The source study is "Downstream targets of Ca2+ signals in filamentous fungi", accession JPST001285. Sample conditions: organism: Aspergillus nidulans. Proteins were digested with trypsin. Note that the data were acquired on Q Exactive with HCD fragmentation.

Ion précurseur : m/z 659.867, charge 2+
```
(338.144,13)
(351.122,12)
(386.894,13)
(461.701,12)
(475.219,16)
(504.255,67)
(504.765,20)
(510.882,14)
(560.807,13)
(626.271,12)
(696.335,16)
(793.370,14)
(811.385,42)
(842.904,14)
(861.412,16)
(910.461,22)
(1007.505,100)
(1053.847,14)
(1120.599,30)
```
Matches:
* VVLPVDYVTADK (confidence 90%)
Formula: C61H99N13O19
Calculated monoisotopic mass: 1317.7180 Da
Intensity explained: 66%
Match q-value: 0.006
Residues the ladder does not order: D6-K12
Identified fragments: 475.219 [int. PVDY], 504.255 [y9++], 560.807 [y10++], 793.370 [y7-H2O+], 811.385 [y7+], 910.461 [y8+], 1007.505 [y9+], 1120.599 [y10+]